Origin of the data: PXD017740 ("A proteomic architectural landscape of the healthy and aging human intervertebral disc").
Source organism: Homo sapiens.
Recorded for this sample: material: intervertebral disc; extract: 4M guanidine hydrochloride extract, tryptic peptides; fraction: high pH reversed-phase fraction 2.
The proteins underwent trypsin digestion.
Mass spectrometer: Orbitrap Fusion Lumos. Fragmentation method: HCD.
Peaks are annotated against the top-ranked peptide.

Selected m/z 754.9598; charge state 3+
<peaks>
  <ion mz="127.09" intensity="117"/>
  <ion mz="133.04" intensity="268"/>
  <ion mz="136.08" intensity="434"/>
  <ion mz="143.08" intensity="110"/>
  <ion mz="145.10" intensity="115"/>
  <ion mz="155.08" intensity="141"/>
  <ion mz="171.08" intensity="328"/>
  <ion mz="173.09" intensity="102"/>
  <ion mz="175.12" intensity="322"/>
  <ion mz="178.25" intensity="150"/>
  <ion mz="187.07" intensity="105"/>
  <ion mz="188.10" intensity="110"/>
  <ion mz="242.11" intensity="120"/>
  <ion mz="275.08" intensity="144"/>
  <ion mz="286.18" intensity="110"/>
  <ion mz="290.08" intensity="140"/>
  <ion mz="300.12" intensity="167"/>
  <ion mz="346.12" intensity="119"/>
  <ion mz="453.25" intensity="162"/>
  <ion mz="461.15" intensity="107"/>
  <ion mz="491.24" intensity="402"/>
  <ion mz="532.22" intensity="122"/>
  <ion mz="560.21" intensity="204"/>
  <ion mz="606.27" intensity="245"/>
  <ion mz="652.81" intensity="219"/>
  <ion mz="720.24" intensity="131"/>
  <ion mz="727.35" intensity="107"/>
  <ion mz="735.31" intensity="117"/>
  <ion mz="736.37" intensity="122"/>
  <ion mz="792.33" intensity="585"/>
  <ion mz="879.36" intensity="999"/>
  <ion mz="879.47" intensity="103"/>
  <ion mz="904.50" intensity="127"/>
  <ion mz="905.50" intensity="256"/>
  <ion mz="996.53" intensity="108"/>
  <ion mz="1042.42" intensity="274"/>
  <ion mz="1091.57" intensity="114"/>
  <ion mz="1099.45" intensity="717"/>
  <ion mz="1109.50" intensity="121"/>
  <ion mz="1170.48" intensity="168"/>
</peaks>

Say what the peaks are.
m/z 133.04: a1
m/z 136.08: immonium Y
m/z 175.12: y1
m/z 187.07: int. GE
m/z 275.08: int. C[Carbamidomethyl]N
m/z 290.08: b2
m/z 346.12: int. C[Carbamidomethyl]NA
m/z 461.15: b4
m/z 491.24: y4
m/z 532.22: a5
m/z 560.21: b5
m/z 606.27: y5
m/z 720.24: b6
m/z 735.31: y6
m/z 792.33: y7
m/z 879.36: y8
m/z 1042.42: y9
m/z 1099.45: y10
m/z 1170.48: y11

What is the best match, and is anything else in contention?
{"C[Carbamidomethyl]ENGVC[Carbamidomethyl]VC[Carbamidomethyl]NAGYSGEDC[Carbamidomethyl]GVR": "99%"}

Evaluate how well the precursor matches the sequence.
The deviation from the calculated m/z of 754.9592 is +0.8 ppm.

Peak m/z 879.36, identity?
mz=879.36; ion=y8; description=the last 8 residues (SGEDCGVR), charge 1+